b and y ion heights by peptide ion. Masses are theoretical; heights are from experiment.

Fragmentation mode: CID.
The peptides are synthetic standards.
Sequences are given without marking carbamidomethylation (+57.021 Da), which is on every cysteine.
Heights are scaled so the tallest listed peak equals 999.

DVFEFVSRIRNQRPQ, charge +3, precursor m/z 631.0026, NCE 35
625.338 | 999 [b10^2+];
838.953 | 937 [y13^2+];
872.966 | 812 [b14^2+];
824.383 | 687 [b7];
700.897 | 624 [y11^2+];
765.418 | 562 [y12^2+];
577.829 | 375 [y9^2+];
215.103 | 250 [b2];
244.129 | 250 [y2];
456.262 | 250 [y7^2+];
642.332 | 250 [y5];
491.214 | 187 [b4];
528.289 | 187 [y4];
534.313 | 187 [y8^2+];
682.359 | 187 [b11^2+];
746.389 | 187 [b12^2+];
362.171 | 125 [b3];
400.230 | 62 [y3];
980.484 | 62 [b8]

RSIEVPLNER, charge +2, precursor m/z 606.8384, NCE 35
585.336 | 999 [b5];
486.267 | 870 [b4];
727.410 | 838 [y6];
1038.558 | 644 [b9];
1056.568 | 548 [y9];
628.341 | 483 [y5];
795.472 | 290 [b7];
909.515 | 258 [b8];
969.536 | 226 [y8];
175.119 | 161 [y1];
856.452 | 129 [y7];
244.140 | 97 [b2];
304.162 | 64 [y2];
357.224 | 64 [b3];
341.698 | 32 [b6^2+];
418.204 | 32 [y3]

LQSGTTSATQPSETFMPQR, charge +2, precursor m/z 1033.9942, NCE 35
1092.514 | 999 [y9];
975.474 | 180 [b10];
1321.620 | 170 [y11];
400.230 | 150 [y3];
1220.573 | 120 [y10];
1667.758 | 100 [b16];
1392.658 | 90 [y12];
1479.690 | 90 [y13];
779.387 | 80 [y6];
913.423 | 70 [y17^2+];
531.271 | 60 [y4];
678.339 | 40 [y5];
847.416 | 30 [b9];
1536.718 | 30 [b15];
1580.737 | 30 [y14];
746.368 | 20 [b8];
908.429 | 20 [y7];
995.461 | 20 [y8];
1288.602 | 20 [b13];
1825.839 | 20 [y17];
487.251 | 10 [b5];
588.299 | 10 [b6];
675.331 | 10 [b7];
869.907 | 10 [y16^2+];
1892.870 | 10 [b18]

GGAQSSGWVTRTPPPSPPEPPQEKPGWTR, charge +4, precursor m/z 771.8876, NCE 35
632.992 | 999 [y17^3+];
900.457 | 420 [y16^2+];
924.468 | 390 [y25^3+];
948.984 | 320 [y17^2+];
895.458 | 290 [y24^3+];
598.315 | 280 [y10^2+];
643.318 | 200 [b13^2+];
851.931 | 200 [y15^2+];
1188.576 | 200 [b12];
866.447 | 180 [y23^3+];
752.390 | 160 [y20^3+];
759.889 | 160 [y13^2+];
594.791 | 110 [b12^2+];
600.641 | 110 [y16^3+];
691.844 | 110 [b14^2+];
740.371 | 100 [b15^2+];
785.413 | 100 [y21^3+];
718.708 | 90 [y19^3+];
945.461 | 90 [b19^2+];
506.928 | 60 [y13^3+];
666.674 | 60 [y18^3+];
847.440 | 60 [y22^3+];
568.290 | 50 [y15^3+];
744.415 | 50 [y6];
999.508 | 50 [y18^2+];
731.311 | 40 [b8];
616.320 | 30 [y5];
711.362 | 30 [y12^2+];
803.405 | 30 [y14^2+];
830.379 | 30 [b9];
488.210 | 20 [b6];
535.939 | 20 [y14^3+];
544.268 | 20 [b11^2+];
823.743 | 20 [b24^3+];
832.413 | 20 [b17^2+];
880.939 | 20 [b18^2+];
931.427 | 20 [b10];
967.154 | 20 [y26^3+];
990.833 | 20 [y27^3+];
1087.528 | 20 [b11];
314.146 | 10 [b4];
401.178 | 10 [b5];
873.458 | 10 [y7];
875.102 | 10 [b26^3+];
937.128 | 10 [b27^3+];
993.987 | 10 [b20^2+];
1171.064 | 10 [b23^2+]

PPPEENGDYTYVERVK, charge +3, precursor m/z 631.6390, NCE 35
849.902 | 999 [y14^2+];
898.429 | 313 [y15^2+];
529.287 | 283 [y8^2+];
836.342 | 194 [b8];
531.325 | 179 [y4];
793.457 | 179 [y6];
550.251 | 149 [b5];
615.312 | 149 [y10^2+];
397.232 | 119 [y6^2+];
873.902 | 104 [b15^2+];
824.368 | 89 [b14^2+];
586.801 | 75 [y9^2+];
736.854 | 75 [y12^2+];
894.504 | 75 [y7];
402.282 | 60 [y3];
447.756 | 60 [y7^2+];
672.333 | 60 [y11^2+];
801.376 | 45 [y13^2+];
1100.453 | 45 [b10];
246.181 | 30 [y2];
721.315 | 30 [b7];
999.405 | 30 [b9];
1057.568 | 30 [y8];
315.700 | 15 [y5^2+];
421.208 | 15 [b4];
664.294 | 15 [b6]

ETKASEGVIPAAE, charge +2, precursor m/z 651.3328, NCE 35
387.187 | 999 [y4];
915.478 | 919 [b9];
500.271 | 430 [y5];
577.806 | 260 [b12^2+];
802.394 | 250 [b8];
785.404 | 60 [y8];
1083.568 | 60 [b11];
219.098 | 50 [y2];
506.769 | 30 [b10^2+];
542.288 | 30 [b11^2+];
586.812 | 30 [y12^2+];
517.262 | 20 [b5];
943.473 | 20 [y10];
1154.605 | 20 [b12];
536.288 | 10 [y11^2+];
872.436 | 10 [y9];
1071.568 | 10 [y11]

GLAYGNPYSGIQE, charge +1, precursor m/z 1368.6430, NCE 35
793.373 | 999 [y7];
1093.531 | 989 [b11];
1221.590 | 649 [b12];
1198.537 | 330 [y11];
1127.500 | 280 [y10];
923.426 | 260 [b9];
980.447 | 200 [b10];
836.394 | 190 [b8];
964.437 | 120 [y9];
907.416 | 100 [y8];
533.257 | 40 [y5];
576.278 | 20 [b6];
696.320 | 10 [y6]

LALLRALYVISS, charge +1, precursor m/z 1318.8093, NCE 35
1213.767 | 999 [b11];
1126.735 | 480 [b10];
1013.651 | 420 [b9];
914.582 | 300 [b8];
567.398 | 290 [b5];
1021.604 | 130 [y9];
1134.688 | 130 [y10];
751.519 | 120 [b7];
908.520 | 120 [y8];
638.435 | 110 [b6];
1205.725 | 80 [y11];
411.297 | 20 [b4];
568.298 | 10 [y5];
681.382 | 10 [y6];
752.419 | 10 [y7]

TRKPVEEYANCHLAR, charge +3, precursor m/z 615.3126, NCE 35
770.373 | 999 [y6];
841.410 | 759 [y7];
502.740 | 639 [y8^2+];
496.299 | 509 [y4];
799.891 | 490 [b13^2+];
656.330 | 480 [y5];
835.409 | 440 [b14^2+];
840.457 | 390 [b7];
359.240 | 330 [y3];
743.349 | 330 [b12^2+];
421.208 | 290 [y7^2+];
1004.473 | 270 [y8];
729.843 | 250 [y12^2+];
594.804 | 240 [b10^2+];
711.415 | 240 [b6];
793.891 | 230 [y13^2+];
537.783 | 200 [b9^2+];
582.372 | 180 [b5];
246.156 | 170 [y2];
386.251 | 160 [b3];
567.261 | 140 [y9^2+];
674.819 | 140 [b11^2+];
258.156 | 110 [b2];
1074.558 | 110 [b9];
1003.521 | 100 [b8];
328.668 | 90 [y5^2+];
1133.516 | 80 [y9];
248.653 | 70 [y4^2+];
356.211 | 70 [b6^2+];
631.783 | 50 [y10^2+];
1188.601 | 40 [b10];
175.119 | 30 [y1];
242.156 | 20 [b4^2+];
291.690 | 20 [b5^2+];
483.304 | 20 [b4];
681.317 | 20 [y11^2+];
1262.558 | 20 [y10];
1348.631 | 10 [b11]

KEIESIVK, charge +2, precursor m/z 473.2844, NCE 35
817.467 | 999 [y7];
688.424 | 519 [y6];
799.456 | 470 [b7];
446.297 | 200 [y4];
359.265 | 150 [y3];
246.181 | 140 [y2];
575.340 | 130 [y5];
700.388 | 100 [b6];
147.113 | 70 [y1];
500.271 | 60 [b4];
258.145 | 50 [b2];
371.229 | 50 [b3];
350.697 | 40 [b6^2+];
400.232 | 40 [b7^2+];
223.652 | 20 [y4^2+];
587.304 | 20 [b5];
344.716 | 10 [y6^2+];
409.237 | 10 [y7^2+]